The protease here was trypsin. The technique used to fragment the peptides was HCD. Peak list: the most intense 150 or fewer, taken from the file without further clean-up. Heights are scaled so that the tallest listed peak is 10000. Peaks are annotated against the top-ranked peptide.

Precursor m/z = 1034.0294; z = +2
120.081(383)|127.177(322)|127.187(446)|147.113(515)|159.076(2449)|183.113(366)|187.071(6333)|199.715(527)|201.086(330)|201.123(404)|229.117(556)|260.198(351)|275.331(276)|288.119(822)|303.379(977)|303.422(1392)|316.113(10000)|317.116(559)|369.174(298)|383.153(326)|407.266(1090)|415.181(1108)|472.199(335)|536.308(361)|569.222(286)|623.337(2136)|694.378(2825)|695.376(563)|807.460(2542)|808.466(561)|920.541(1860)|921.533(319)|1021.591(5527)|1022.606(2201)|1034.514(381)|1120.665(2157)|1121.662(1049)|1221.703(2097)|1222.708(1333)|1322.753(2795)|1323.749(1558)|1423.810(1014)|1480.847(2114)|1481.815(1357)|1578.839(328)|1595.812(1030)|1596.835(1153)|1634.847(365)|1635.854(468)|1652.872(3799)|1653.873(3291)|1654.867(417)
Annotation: b3 at 316.113 | b2 at 187.071 | y9 at 1021.591 | y16 at 1652.872 | y16 isotope at 1653.873 | y6 at 694.378 | y12 at 1322.753 | y7 at 807.460 | a2 at 159.076 | y10 at 1120.665 | y5 at 623.337 | y14 at 1480.847 | y11 at 1221.703 | y8 at 920.541 | y12 isotope at 1323.749 | y11 isotope at 1222.708 | b4 at 415.181 | y3 at 407.266 | y10 isotope at 1121.662 | y13 at 1423.810 | a3 at 288.119 | y6 isotope at 695.376 | y7 isotope at 808.466 | b3 isotope at 317.116 | internal EV at 229.117 | y1 at 147.113 | y16-NH3 at 1635.854 | y16 2nd isotope at 1654.867 | internal TV at 201.123 | F immonium at 120.081 | internal TV-H2O at 183.113 | y16-H2O at 1634.847 | y4 at 536.308 | y2 at 260.198 | b5 at 472.199 | internal AE at 201.086 | y15-NH3 at 1578.839 | b6-H2O at 569.222
Interpretation: DAEVGDGTTTVTLLASEFLK
Match confidence: high, 99%
Mods: none; Formula: C90H147N21O34; Explained intensity: 86%; Taxon: Stylophora pistillata; Residues whose order the peaks leave open: D1-A2